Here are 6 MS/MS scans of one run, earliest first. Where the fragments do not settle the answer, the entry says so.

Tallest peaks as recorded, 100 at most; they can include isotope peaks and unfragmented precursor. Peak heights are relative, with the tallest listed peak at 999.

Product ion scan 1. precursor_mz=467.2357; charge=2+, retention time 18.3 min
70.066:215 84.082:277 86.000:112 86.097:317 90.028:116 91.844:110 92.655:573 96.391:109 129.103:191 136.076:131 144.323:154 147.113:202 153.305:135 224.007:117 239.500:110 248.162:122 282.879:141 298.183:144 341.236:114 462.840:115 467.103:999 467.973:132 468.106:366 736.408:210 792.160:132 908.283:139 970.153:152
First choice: no confident match
Neutral mass: 932.457 Da

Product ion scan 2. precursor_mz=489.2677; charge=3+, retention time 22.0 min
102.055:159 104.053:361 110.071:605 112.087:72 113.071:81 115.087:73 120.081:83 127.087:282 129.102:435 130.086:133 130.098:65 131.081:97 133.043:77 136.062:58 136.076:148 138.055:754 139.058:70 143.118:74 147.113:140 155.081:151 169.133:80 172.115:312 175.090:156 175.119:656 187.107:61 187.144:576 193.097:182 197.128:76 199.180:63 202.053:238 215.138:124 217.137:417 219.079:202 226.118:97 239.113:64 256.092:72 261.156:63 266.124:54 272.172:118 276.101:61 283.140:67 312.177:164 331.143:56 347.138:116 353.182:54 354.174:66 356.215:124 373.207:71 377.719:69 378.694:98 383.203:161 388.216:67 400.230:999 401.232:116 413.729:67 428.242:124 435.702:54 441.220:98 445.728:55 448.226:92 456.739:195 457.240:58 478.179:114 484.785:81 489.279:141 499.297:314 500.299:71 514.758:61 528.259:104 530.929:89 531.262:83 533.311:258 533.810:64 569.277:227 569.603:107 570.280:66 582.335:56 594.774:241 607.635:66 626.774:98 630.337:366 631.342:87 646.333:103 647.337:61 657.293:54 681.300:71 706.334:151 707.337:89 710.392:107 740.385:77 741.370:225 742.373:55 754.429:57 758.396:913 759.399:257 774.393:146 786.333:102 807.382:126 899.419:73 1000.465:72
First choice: RDEPLTPQTRPR (about even)
Neutral mass: 1464.781 Da
Fragment assignments: 102.055 imm(E) | 112.087 imm(R-NH3) | 175.119 y1 | 272.172 y2 | 377.719 y6++ | 428.242 y7++ | 484.785 y8++ | 533.311 y9++ | 533.810 y9++ isotope | 754.429 y6

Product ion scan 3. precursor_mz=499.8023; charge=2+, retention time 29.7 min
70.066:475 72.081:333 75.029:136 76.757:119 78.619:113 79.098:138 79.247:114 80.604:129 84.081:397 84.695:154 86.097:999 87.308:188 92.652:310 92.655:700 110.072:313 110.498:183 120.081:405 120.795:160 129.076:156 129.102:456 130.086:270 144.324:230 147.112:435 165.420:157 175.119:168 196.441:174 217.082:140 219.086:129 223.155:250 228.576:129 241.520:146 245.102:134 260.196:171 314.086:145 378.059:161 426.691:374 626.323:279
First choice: no confident match
Neutral mass: 997.590 Da

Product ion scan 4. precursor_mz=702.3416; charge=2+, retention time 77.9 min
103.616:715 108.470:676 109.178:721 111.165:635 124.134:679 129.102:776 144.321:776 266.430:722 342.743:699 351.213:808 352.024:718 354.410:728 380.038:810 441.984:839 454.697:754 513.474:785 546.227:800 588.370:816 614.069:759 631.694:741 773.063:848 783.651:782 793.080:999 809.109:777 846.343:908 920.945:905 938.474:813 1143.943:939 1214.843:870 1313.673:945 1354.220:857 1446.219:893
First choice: unknown
Neutral mass: 1402.669 Da

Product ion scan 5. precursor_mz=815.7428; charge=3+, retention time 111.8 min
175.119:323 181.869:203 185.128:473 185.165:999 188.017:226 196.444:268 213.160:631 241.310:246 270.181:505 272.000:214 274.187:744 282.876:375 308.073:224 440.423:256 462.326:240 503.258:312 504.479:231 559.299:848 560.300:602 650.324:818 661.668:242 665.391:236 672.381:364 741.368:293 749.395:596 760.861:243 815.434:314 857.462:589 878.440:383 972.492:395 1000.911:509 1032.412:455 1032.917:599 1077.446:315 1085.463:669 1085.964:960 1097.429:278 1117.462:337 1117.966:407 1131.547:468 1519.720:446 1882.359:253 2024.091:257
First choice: unknown
Neutral mass: 2444.207 Da

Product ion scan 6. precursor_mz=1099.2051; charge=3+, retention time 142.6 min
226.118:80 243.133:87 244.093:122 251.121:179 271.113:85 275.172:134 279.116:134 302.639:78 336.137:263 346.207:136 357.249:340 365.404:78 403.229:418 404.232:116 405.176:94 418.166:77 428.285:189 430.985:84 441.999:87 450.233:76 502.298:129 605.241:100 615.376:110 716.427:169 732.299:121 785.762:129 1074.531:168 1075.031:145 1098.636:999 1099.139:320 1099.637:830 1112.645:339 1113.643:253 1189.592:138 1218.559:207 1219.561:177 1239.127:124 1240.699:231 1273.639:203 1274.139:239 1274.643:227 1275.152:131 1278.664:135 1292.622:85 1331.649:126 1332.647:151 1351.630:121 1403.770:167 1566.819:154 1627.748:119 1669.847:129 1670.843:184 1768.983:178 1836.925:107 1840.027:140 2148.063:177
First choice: unknown
Neutral mass: 3294.593 Da

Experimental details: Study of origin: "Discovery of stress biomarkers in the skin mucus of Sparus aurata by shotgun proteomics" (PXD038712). The sample was taken from Sparus aurata. Digestion: trypsin. For these measurements the instrument was Q Exactive.